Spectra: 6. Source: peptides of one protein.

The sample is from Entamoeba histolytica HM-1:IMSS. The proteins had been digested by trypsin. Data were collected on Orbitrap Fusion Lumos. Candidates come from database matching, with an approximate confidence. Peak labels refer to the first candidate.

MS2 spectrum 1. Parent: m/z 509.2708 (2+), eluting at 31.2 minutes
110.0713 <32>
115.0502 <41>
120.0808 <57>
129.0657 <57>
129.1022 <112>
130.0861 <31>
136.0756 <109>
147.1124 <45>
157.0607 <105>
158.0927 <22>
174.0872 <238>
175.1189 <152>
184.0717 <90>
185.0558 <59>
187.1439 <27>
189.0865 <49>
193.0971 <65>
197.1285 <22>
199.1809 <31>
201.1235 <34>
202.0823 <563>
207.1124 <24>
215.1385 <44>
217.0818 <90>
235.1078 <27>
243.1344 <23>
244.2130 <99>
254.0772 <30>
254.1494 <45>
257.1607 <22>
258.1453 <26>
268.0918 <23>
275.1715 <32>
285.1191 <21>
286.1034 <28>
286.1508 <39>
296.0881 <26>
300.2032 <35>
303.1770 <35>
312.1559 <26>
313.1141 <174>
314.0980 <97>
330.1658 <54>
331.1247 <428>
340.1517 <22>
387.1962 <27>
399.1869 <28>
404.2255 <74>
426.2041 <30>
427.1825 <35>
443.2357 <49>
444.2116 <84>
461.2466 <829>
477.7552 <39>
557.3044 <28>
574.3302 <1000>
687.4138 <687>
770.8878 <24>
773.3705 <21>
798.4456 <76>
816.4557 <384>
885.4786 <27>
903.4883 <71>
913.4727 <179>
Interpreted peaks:
175.1189 y1+ +R
303.1770 y2+ +Q
404.2255 y3+ +T
461.2466 y4+ +G
574.3302 y5+ +I
687.4138 y6+ +I
816.4557 y7+ +E
903.4883 y8+ +S
202.0823 b2+ +NS
331.1247 b3+ +E
444.2116 b4+ +I
158.0927 y1-NH3+
286.1508 y2-NH3+
387.1962 y3-NH3+
443.2357 y4-H2O+
557.3044 y5-NH3+
798.4456 y7-H2O+
885.4786 y8-H2O+
184.0717 b2-H2O+
185.0558 b2-NH3+
313.1141 b3-H2O+
314.0980 b3-NH3+
427.1825 b4-NH3+
174.0872 a2+
189.0865 int SE-CO
215.1385 int EI-CO
217.0818 int SE
243.1344 int EI
312.1559 int SEI-H2O
330.1658 int SEI
Leading candidate: NSEIIGTQR
Chance of being right: 0.99
Alternatives: none found

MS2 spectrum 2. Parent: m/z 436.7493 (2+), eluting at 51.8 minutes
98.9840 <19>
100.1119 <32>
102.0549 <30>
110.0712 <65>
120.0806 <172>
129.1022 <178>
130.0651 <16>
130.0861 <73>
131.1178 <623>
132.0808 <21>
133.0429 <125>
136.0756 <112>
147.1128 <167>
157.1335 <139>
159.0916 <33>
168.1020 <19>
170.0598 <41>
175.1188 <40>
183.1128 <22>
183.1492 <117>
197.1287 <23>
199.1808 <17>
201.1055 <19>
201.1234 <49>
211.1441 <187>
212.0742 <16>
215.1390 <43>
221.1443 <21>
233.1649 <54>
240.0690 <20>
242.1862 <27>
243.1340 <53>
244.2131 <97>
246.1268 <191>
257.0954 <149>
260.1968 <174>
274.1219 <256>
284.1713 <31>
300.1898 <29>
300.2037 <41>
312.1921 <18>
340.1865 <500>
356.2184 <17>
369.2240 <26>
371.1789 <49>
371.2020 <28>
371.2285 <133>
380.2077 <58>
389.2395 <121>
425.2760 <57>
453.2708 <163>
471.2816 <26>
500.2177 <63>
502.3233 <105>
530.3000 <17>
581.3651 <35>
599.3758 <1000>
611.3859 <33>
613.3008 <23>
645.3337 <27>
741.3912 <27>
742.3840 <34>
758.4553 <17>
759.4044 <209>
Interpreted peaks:
147.1128 y1+ +K
260.1968 y2+ +L
389.2395 y3+ +E
502.3233 y4+ +L
599.3758 y5+ +P
300.1898 y5++
759.4044 y6+ +C[Carbamidomethyl]
380.2077 y6++
274.1219 b2+ +IC[Carbamidomethyl]
371.1789 b3+ +P
613.3008 b5+ +LE
129.1022 y1-H2O+
130.0861 y1-NH3+
242.1862 y2-H2O+
371.2285 y3-H2O+
581.3651 y5-H2O+
741.3912 y6-H2O+
742.3840 y6-NH3+
371.2020 y6-H2O++
246.1268 a2+
183.1492 int PL-CO
211.1441 int PL
215.1390 int LE-CO
243.1340 int LE
340.1865 int PLE
356.2184 int LEL
453.2708 int PLEL
500.2177 int C[Carbamidomethyl]PLE
102.0549 imm(E)
133.0429 imm(C(cam))
Leading candidate: IC[Carbamidomethyl]PLELK
Chance of being right: 0.99
Alternatives: none found

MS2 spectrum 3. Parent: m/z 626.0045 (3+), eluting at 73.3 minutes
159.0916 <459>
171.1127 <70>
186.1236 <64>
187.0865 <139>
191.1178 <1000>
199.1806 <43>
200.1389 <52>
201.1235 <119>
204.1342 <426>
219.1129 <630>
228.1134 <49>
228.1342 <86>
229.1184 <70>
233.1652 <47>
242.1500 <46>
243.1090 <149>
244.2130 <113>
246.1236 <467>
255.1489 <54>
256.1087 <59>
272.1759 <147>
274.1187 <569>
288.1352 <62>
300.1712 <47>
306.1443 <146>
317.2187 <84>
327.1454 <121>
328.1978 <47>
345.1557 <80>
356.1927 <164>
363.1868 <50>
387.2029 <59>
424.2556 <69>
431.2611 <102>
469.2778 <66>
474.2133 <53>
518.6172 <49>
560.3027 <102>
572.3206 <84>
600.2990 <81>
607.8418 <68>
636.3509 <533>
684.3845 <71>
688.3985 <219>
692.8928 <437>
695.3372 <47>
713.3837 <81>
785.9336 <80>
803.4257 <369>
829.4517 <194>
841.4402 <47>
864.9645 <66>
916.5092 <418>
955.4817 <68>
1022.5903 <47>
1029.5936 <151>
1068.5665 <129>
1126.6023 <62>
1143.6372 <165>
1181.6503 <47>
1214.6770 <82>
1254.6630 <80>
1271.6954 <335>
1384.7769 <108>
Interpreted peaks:
204.1342 y2+ +GK
317.2187 y3+ +I
431.2611 y4+ +N
560.3027 y5+ +E
688.3985 y6+ +K
803.4257 y7+ +D
916.5092 y8+ +L
1029.5936 y9+ +L
1143.6372 y10+ +N
572.3206 y10++
1214.6770 y11+ +A
607.8418 y11++
1271.6954 y12+ +G
636.3509 y12++
1384.7769 y13+ +L
692.8928 y13++
785.9336 y14++ +W
829.4517 y15++ +S
864.9645 y16++ +A
219.1129 b2+ +FA
306.1443 b3+ +S
186.1236 y2-H2O+
1126.6023 y10-NH3+
1254.6630 y12-NH3+
684.3845 y13-NH3++
288.1352 b3-H2O+
474.2133 b4-H2O+
191.1178 a2+
171.1127 int LG
200.1389 int NL-CO
201.1235 int LD-CO
228.1342 int NL
229.1184 int LD
242.1500 int LGA
243.1090 int GAN
246.1236 int SW-CO
256.1087 int SW-H2O
272.1759 int WL-CO
274.1187 int SW
300.1712 int WL
327.1454 int ASW-H2O
345.1557 int ASW
356.1927 int LGAN
387.2029 int SWL
159.0916 imm(W)
Leading candidate: FASWLGANLLDKENIGK
Chance of being right: 0.99
Alternatives: none found

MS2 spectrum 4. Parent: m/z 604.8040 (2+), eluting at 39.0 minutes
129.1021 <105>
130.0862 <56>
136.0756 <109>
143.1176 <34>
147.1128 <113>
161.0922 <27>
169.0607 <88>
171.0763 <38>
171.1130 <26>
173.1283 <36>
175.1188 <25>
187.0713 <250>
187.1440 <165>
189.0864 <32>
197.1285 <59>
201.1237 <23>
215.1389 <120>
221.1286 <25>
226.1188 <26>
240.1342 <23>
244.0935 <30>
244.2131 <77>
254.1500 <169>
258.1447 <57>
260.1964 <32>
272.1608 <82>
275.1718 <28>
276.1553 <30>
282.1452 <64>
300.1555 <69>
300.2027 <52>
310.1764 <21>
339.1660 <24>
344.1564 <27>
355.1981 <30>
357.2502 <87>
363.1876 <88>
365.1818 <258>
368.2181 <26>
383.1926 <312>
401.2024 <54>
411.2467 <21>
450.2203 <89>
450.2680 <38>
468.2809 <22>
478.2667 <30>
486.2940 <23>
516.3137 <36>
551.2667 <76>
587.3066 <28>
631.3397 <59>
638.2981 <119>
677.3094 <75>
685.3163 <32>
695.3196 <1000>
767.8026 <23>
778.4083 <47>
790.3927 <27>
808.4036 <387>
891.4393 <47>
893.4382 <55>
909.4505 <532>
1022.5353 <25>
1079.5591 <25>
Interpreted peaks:
147.1128 y1+ +K
276.1553 y2+ +E
363.1876 y3+ +S
450.2203 y4+ +S
551.2667 y5+ +T
638.2981 y6+ +S
695.3196 y7+ +G
808.4036 y8+ +L
909.4505 y9+ +T
1022.5353 y10+ +I
1079.5591 y11+ +G
187.0713 b2+ +EG
300.1555 b3+ +I
401.2024 b4+ +T
129.1021 y1-H2O+
130.0862 y1-NH3+
258.1447 y2-H2O+
677.3094 y7-H2O+
790.3927 y8-H2O+
891.4393 y9-H2O+
169.0607 b2-H2O+
282.1452 b3-H2O+
383.1926 b4-H2O+
272.1608 a3+
143.1176 int GI-CO
161.0922 int ST-CO
171.0763 int ST-H2O
171.1130 int GI
187.1440 int IT-CO
189.0864 int ST
197.1285 int IT-H2O
215.1389 int IT
Leading candidate: EGITLGSTSSEK
Chance of being right: 0.99
Alternatives: none found

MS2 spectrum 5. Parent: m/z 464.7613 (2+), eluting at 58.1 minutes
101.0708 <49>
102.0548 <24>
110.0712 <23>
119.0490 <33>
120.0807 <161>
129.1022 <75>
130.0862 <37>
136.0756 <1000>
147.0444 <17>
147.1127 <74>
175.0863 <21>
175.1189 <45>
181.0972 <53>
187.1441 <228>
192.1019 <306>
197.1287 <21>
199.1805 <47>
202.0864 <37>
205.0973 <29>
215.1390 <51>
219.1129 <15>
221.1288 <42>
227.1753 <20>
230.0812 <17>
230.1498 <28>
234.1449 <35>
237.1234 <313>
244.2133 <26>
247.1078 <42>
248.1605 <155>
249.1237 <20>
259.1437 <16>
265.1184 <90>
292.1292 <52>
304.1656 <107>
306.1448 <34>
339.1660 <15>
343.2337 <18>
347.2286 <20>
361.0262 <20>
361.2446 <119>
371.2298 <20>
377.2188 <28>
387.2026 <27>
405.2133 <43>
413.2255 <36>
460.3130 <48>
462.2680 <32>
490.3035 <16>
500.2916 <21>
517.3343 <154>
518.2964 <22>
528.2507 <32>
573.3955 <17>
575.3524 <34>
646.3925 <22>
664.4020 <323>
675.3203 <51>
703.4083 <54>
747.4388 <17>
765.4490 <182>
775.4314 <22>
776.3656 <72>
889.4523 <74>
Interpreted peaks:
147.1127 y1+ +K
248.1605 y2+ +T
361.2446 y3+ +L
460.3130 y4+ +V
517.3343 y5+ +G
664.4020 y6+ +F
765.4490 y7+ +T
265.1184 b2+ +YT
129.1022 y1-H2O+
130.0862 y1-NH3+
230.1498 y2-H2O+
343.2337 y3-H2O+
646.3925 y6-H2O+
747.4388 y7-H2O+
247.1078 b2-H2O+
237.1234 a2+
205.0973 int FG
221.1288 int TF-CO
249.1237 int TF
304.1656 int FGV
306.1448 int TFG
371.2298 int GVLT
405.2133 int TFGV
120.0807 imm(F)
136.0756 imm(Y)
Leading candidate: YTFGVLTK
Chance of being right: 0.99
Alternatives: none found
Likely also present: TIYQLTFDTHR/3 at m/z 465.57, with y1+ 175.1189, b2+ 215.1390, y3+ 413.2255, y4+ 528.2507, y5+ 675.3203, y6+ 776.3656, y7+ 889.4523

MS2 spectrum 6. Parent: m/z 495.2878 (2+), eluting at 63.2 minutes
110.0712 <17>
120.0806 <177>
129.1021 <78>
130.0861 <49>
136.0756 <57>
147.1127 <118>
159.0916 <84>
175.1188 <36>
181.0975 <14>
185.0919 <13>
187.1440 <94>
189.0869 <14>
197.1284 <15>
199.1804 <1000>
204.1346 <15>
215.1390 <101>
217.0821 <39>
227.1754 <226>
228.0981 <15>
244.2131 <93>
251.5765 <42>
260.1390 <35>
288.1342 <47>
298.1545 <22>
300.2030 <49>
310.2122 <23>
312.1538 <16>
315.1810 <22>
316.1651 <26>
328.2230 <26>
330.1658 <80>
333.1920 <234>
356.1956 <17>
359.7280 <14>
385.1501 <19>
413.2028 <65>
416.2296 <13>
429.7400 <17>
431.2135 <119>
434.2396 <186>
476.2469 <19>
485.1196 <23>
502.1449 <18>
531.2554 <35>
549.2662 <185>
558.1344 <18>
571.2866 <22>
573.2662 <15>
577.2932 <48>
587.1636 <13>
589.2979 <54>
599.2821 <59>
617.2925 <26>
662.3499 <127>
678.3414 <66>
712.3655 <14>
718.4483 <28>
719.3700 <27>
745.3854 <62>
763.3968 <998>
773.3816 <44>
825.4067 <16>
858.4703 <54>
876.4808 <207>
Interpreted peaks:
147.1127 y1+ +K
333.1920 y2+ +W
434.2396 y3+ +T
549.2662 y4+ +D
662.3499 y5+ +L
763.3968 y6+ +T
876.4808 y7+ +I
227.1754 b2+ +II
328.2230 b3+ +T
129.1021 y1-H2O+
130.0861 y1-NH3+
315.1810 y2-H2O+
316.1651 y2-NH3+
416.2296 y3-H2O+
531.2554 y4-H2O+
745.3854 y6-H2O+
858.4703 y7-H2O+
429.7400 y7-H2O++
310.2122 b3-H2O+
199.1804 a2+
187.1440 int IT-CO
189.0869 int DT-CO
197.1284 int IT-H2O
215.1390 int IT
217.0821 int DT
260.1390 int TW-CO
288.1342 int TW
312.1538 int TLD-H2O
330.1658 int TLD
431.2135 int TLDT
159.0916 imm(W)
Leading candidate: IITLDTWK
Chance of being right: 0.99
Alternatives: none found

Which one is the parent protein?
Actin, putative (EHI_008780, C4M0P2).

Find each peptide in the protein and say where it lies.
NSEIIGTQR (84-92), ICPLELK (93-99), YTFGVLTK (211-218), EGITLGSTSSEK (603-614), FASWLGANLLDKENIGK (730-746), IITLDTWK (747-754).

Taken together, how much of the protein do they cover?
covered=61; length=763 residues; coverage=8%